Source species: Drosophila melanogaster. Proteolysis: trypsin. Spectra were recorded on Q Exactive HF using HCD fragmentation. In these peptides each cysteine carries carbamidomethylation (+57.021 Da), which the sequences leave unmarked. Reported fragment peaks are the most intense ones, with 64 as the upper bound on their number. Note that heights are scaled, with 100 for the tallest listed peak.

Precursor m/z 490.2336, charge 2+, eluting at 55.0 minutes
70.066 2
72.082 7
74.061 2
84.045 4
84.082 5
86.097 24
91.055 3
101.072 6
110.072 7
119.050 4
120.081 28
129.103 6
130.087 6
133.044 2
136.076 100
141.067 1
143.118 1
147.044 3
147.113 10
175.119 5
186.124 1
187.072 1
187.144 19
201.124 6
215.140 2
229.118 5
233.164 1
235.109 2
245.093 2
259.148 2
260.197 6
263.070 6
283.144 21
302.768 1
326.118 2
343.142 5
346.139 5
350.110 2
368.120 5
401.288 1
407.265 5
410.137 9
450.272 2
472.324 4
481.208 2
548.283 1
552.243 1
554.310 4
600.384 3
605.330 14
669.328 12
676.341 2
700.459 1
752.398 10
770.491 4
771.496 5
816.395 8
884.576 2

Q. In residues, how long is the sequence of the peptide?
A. Number of residues: 7.

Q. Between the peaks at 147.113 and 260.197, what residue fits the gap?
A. Between the peaks lies a gap of 113.084, matching leucine or isoleucine (L/I), for which the residue mass is 113.084.

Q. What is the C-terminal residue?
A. The residue is lysine (K).

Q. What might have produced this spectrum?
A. YFDM[Oxidation]FLK
Estimated confidence: 0.99

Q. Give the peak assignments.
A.
* 84.082 = imm K-NH3
* 86.097 = imm L/I
* 120.081 = imm F
* 129.103 = y1-H2O
* 130.087 = y1-NH3
* 136.076 = imm Y
* 147.113 = y1
* 260.197 = y2
* 263.070 = int DM[Oxidation]
* 283.144 = a2
* 407.265 = y3
* 410.137 = int FDM[Oxidation]
* 605.330 = y5-CH4SO
* 669.328 = y5
* 752.398 = y6-CH4SO
* 816.395 = y6
Probable co-eluting peptide: TIDDHLAVQAIIR [z=3] - y1 175.119, b2 215.140, y3 401.288, y4 472.324, y5 600.384, y7 770.491